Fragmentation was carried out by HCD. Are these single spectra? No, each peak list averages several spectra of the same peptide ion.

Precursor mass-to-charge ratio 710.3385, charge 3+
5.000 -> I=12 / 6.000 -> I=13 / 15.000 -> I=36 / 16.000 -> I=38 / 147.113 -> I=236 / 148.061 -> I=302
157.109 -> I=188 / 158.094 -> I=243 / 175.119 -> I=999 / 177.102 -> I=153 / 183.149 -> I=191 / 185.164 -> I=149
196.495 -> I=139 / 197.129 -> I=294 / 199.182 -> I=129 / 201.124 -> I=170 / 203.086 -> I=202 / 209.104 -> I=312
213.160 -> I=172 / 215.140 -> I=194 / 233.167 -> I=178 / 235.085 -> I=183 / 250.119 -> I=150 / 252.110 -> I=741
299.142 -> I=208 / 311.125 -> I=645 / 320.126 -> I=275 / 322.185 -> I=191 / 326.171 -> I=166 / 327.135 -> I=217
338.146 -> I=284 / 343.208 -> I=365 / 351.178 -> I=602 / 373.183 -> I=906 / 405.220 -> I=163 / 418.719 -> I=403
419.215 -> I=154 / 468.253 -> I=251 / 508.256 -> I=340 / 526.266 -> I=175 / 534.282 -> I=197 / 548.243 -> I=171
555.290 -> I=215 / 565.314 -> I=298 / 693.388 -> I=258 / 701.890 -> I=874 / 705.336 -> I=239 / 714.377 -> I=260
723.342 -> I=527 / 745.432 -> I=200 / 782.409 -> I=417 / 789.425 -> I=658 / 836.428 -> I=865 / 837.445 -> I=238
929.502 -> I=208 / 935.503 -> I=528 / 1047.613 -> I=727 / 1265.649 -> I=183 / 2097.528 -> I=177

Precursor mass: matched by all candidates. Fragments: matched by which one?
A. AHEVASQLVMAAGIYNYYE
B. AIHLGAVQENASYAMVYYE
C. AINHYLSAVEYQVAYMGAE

It is A, AHEVASQLVMAAGIYNYYE. b and y ions matched in the spectrum: 11 for A, 3 for B and 1 for C.

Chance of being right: 0.99
Assignments:
836.43 b(8)
311.13 y(2)
935.50 b(9)
723.34 b(7)
418.72 b(8)^2+
508.26 b(5)
209.10 b(2)
148.06 y(1)
338.15 b(3)
468.25 b(9)^2+
705.34 b(7)-H2O
837.45 b(8) isotope
1265.65 b(13)
405.22 AGIY internal
419.22 b(4)-H2O